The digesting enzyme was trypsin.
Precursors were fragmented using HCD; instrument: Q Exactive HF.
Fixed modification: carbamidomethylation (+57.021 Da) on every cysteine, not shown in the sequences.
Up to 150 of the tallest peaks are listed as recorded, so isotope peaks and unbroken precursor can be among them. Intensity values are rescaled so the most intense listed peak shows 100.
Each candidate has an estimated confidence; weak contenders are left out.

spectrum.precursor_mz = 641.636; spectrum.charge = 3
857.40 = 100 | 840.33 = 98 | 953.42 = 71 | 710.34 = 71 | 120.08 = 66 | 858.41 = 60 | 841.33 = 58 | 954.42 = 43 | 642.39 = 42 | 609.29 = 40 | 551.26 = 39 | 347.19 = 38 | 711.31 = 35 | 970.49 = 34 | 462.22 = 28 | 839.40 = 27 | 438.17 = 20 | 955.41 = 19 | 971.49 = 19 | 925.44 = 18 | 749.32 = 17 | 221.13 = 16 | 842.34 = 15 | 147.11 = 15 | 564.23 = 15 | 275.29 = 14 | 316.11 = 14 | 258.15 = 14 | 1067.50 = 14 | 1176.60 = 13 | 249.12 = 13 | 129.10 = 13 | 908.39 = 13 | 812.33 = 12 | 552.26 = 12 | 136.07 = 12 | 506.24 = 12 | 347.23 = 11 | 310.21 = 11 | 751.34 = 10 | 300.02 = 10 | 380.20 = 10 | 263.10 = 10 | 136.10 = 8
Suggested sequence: GNEHLCEIIFTFDAEK
Probability correct: 99%
Other contenders: none close
Modifications: only the fixed ones
Monoisotopic mass: 1921.8880 Da
Explained intensity: 71%
Precursor neutral mass: 1921.886 Da
Stretches of unproven order: G1-H4, C6-E7, A14-E15
Identified fragments: imm(F) at 120.08, y1-H2O at 129.10, y1 at 147.11, internal FT-CO at 221.13, internal FT at 249.12, y2-H2O at 258.15, internal FD at 263.10, internal DAE at 316.11, y3 at 347.19, b4 at 438.17, y4 at 462.22, b5 at 551.26, b5 isotope at 552.26, y5 at 609.29, y6 at 710.34, y7-H2O at 839.40, b7 at 840.33, b7 isotope at 841.33, y7 at 857.40, y7 isotope at 858.41, b8 at 953.42, y8 at 970.49, y8 isotope at 971.49